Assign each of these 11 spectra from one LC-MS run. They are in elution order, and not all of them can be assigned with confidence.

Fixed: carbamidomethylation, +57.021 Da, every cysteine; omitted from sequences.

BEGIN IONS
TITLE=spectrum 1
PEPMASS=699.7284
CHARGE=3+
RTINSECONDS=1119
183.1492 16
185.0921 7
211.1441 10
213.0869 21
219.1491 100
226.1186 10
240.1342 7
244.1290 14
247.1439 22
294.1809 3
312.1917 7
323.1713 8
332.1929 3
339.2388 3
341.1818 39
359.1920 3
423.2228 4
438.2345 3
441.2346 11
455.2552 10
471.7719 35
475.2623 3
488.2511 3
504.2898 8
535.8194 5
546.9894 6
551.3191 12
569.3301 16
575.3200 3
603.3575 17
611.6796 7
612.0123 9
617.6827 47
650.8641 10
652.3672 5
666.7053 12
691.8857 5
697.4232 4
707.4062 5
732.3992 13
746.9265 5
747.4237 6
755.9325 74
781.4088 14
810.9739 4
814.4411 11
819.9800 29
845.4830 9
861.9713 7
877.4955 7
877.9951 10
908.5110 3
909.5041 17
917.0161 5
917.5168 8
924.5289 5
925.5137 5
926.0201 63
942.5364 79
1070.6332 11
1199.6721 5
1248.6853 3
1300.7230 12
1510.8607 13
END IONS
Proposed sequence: unidentified

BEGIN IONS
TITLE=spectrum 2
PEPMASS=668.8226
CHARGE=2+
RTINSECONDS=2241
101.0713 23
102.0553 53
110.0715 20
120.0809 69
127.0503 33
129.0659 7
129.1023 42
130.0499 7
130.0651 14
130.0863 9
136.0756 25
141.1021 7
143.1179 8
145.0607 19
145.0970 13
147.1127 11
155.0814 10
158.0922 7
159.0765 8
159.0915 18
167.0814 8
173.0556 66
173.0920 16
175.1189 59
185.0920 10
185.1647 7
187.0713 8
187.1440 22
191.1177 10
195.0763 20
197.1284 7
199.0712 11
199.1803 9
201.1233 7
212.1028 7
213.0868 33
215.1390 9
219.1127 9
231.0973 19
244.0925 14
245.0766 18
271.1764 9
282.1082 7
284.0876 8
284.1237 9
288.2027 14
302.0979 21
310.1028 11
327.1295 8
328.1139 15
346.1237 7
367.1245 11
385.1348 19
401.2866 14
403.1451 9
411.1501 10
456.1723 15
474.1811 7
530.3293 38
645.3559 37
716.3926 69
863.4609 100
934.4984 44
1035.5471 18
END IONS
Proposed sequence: none found

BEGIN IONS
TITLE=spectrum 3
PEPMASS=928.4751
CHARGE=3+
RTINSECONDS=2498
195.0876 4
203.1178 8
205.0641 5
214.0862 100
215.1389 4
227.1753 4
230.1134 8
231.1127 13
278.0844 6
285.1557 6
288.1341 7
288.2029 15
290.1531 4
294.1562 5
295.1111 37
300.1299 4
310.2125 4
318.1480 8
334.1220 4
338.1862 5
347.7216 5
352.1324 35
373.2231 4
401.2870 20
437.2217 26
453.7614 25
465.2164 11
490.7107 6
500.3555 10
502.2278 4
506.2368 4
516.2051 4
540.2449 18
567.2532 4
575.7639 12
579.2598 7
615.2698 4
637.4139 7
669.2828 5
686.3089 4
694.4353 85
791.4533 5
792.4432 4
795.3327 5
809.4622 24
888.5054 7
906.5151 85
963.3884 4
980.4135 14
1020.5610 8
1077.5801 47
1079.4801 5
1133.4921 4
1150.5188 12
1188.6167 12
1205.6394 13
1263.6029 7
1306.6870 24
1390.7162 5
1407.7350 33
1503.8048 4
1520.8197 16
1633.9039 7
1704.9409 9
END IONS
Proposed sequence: no reliable match

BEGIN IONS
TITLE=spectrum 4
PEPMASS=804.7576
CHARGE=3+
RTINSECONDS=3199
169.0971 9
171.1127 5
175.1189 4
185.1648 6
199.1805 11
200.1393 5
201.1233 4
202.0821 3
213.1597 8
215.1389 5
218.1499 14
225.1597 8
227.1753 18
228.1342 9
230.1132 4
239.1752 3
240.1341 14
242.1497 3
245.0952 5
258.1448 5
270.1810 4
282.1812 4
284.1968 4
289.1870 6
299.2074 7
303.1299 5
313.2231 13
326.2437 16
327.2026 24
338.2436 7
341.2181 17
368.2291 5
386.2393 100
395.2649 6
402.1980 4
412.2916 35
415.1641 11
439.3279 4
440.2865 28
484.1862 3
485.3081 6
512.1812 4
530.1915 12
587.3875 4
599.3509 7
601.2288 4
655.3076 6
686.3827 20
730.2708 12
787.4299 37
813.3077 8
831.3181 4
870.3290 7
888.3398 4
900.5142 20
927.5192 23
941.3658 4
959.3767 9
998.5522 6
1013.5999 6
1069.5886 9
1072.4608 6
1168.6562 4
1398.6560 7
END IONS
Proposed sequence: none found
Several fragments fit a peptide of similar m/z: ILVLVAAPEGIAALEK, charge 2, m/z 803.99; its peaks: 227.1753 b2; 326.2437 b3; 439.3279 b4; 927.5192 y9; 998.5522 y10; 1069.5886 y11; 1168.6562 y12

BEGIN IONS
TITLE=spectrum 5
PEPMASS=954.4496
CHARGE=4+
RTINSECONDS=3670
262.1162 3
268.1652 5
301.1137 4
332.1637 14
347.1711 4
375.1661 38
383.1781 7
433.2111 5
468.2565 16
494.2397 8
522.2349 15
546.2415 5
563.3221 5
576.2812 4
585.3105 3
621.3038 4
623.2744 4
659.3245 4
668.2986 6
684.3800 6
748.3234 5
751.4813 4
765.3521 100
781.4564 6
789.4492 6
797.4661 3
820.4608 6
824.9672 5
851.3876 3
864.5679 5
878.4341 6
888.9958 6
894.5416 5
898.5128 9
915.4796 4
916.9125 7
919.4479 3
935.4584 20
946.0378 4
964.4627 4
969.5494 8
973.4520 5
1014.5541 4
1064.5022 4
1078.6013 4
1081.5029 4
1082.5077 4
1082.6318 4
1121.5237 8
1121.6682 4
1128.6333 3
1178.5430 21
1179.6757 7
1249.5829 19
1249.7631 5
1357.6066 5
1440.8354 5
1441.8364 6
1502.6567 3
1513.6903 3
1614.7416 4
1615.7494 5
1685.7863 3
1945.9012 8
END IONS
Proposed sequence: M[Oxidation]LATGVDMFLDIHGDEAIPYNFVAGGEGIPSYNER, 90%
Assigned peaks: 765.3521 y6; 375.1661 internal PYN; 1178.5430 y11; 935.4584 y8; 1249.5829 y12; 522.2349 internal PYNF; 332.1637 b3; 1121.5237 y10; 1945.9012 b18; 383.1781 y6^2+; 916.9125 b17^2+; 878.4341 y7; 668.2986 y5; 973.4520 b18^2+; 748.3234 y6-NH3; 1615.7494 b15-H2O 13C; 268.1652 b3-CH4SO; 433.2111 b4; 621.3038 internal PYNFV; 1064.5022 y9; 1614.7416 b15-H2O; 301.1137 internal GGEG; 262.1162 internal NF

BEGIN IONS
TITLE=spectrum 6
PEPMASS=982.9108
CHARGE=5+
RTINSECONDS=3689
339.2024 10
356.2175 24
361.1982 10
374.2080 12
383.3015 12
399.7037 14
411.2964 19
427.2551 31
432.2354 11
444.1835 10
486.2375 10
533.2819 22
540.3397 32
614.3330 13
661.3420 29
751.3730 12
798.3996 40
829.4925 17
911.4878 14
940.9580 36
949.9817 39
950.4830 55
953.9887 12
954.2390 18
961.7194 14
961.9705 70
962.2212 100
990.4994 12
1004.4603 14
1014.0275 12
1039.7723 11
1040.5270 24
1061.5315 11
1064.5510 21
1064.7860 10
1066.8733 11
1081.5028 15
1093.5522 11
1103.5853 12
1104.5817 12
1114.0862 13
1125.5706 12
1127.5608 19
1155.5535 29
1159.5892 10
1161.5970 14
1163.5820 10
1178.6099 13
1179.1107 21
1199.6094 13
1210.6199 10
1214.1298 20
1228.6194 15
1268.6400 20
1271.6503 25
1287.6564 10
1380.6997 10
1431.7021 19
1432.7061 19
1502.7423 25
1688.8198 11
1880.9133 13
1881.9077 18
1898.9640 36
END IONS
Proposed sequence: no confident match

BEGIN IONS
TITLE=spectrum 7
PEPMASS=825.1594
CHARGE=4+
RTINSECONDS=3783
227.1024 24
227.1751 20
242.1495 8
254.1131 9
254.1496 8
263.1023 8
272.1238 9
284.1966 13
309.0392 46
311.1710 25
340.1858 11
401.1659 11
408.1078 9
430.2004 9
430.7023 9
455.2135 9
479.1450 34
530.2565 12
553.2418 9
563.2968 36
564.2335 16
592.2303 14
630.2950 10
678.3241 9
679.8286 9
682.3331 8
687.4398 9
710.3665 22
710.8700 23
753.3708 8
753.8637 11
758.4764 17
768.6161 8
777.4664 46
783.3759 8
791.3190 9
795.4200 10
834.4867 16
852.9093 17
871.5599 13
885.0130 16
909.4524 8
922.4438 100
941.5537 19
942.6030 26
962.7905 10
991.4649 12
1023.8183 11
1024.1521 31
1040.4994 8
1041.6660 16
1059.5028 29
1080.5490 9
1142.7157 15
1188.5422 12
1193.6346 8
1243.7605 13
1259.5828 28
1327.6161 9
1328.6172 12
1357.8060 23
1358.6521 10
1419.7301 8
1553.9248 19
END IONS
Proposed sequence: none found

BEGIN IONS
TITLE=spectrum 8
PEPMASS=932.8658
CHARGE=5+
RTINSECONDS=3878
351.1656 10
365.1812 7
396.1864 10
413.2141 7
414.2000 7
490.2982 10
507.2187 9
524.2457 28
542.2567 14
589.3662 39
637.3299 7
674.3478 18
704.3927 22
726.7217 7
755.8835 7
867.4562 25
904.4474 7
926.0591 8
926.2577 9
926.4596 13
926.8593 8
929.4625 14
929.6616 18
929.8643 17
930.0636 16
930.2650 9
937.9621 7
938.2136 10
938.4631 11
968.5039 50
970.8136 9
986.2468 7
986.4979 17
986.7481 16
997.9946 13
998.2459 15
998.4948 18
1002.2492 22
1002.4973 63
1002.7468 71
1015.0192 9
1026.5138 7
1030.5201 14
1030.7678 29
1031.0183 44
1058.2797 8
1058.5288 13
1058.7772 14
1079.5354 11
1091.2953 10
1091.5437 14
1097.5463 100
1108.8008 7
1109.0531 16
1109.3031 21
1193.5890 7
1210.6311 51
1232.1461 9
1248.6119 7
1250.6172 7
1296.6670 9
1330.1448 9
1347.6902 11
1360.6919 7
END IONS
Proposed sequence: EVANQIGTVHHEM[Oxidation]TYTIQEGLDAIRDVIYHIETYDVTTIR, 90%
Assigned peaks: 1097.5463 y9; 1210.6311 y10; 968.5039 y8; 589.3662 y5; 524.2457 b5-H2O; 867.4562 y7; 704.3927 y6; 929.6616 prec-NH3^5+ 13C; 674.3478 y11^2+; 929.8643 prec-NH3^5+ 13C2; 930.0636 prec-NH3^5+ 13C3; 929.4625 prec-NH3^5+; 542.2567 b5; 1079.5354 y9-H2O; 1347.6902 y11; 396.1864 b4-H2O; 490.2982 y4; 1296.6670 y22^2+; 1232.1461 y21^2+; 755.8835 y12^2+; 1360.6919 y23^2+; 726.7217 y18^3+; 637.3299 b6-H2O; 414.2000 b4; 413.2141 internal VANQ

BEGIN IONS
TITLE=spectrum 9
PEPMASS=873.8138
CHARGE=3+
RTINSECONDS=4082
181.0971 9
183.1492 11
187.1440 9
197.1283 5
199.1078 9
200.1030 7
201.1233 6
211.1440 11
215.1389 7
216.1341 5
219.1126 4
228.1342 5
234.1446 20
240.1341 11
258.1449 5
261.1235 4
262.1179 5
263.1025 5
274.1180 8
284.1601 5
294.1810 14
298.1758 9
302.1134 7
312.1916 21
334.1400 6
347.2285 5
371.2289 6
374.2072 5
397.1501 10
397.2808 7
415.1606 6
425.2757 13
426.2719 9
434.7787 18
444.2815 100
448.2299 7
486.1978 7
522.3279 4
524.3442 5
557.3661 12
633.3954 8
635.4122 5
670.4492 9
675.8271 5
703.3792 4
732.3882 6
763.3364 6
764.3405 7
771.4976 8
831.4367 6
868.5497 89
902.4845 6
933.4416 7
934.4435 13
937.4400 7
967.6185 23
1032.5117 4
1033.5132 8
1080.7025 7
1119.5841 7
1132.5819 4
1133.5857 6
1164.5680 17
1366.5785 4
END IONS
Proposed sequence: unassigned

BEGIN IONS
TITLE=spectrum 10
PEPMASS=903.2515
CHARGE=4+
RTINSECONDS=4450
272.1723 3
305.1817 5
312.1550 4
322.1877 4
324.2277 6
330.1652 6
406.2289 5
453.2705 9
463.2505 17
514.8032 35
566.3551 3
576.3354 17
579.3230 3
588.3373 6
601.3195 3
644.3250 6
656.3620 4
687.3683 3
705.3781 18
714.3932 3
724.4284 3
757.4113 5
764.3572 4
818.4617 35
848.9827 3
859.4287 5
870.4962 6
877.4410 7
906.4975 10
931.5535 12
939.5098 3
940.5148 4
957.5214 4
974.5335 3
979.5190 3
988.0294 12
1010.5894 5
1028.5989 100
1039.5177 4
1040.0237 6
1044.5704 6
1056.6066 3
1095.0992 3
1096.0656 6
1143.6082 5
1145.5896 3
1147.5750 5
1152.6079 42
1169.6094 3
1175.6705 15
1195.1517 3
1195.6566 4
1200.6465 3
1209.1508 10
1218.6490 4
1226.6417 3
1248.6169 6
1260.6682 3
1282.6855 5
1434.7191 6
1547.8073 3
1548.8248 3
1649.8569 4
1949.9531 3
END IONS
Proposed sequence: unidentified

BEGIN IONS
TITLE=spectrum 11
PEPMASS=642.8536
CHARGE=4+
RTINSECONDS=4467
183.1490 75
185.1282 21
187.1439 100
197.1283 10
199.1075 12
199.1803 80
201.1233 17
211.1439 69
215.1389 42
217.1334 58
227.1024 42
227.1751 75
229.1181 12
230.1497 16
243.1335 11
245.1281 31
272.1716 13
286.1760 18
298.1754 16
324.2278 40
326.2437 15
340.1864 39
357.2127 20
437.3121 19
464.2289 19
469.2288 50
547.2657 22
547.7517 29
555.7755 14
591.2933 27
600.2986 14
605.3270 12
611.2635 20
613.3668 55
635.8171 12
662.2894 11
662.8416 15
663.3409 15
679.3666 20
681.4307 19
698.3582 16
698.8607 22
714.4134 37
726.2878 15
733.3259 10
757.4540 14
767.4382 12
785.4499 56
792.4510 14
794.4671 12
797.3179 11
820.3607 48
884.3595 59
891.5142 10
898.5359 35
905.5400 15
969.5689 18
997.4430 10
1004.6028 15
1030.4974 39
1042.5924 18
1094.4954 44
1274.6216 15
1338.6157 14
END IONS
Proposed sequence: LIVPEIEPLILPFPISADM[Oxidation]SAMR, 95%
Assigned peaks: 199.1803 a2; 227.1751 b2; 884.3595 y8; 469.2288 internal PEIE; 820.3607 y8-CH4SO; 1094.4954 y10; 324.2278 internal PLI; 1030.4974 y10-CH4SO; 340.1864 internal PEI; 547.7517 y10^2+; 547.2657 y5-CH4SO; 679.3666 internal PEIEPL; 611.2635 y5; 464.2289 y4; 681.4307 internal PLILPF; 437.3121 internal PLIL; 298.1754 internal PIS; 1004.6028 b9; 1274.6216 y12-CH4SO; 726.2878 y6; 326.2437 b3; 1338.6157 y12; 794.4671 b7; 662.2894 y6-CH4SO; 997.4430 y9; 891.5142 b8; 733.3259 y7-CH4SO
Apparently also in the isolation window: TIAAIEAGDKEAATAALAIATPLLDR, charge 4, m/z 642.36; its peaks: 215.1389 b2; 286.1760 b3; 357.2127 b4; 613.3668 y5; 714.4134 y6; 785.4499 y7; 898.5359 y8; 969.5689 y9

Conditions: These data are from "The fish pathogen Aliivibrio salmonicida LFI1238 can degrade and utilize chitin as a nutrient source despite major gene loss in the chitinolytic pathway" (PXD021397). Origin (species): Aliivibrio salmonicida LFI1238. Cultures in minimal medium with 1% beta-chitin harvested at mid-exponential phase; supernatant, pellet and chitin-bound fractions; BugBuster lysis, TCA precipitation, short SDS-gel cleanup, in-gel trypsin digestion, C18 ZipTip; label-free LC-MS/MS on Q Exactive. The sample: strain: LFI1238; medium: minimal medium with 1% beta-chitin as sole carbon source; time: mid-exponential phase. The protease used was trypsin. Instrument used: Q Exactive. Fragmentation used: HCD.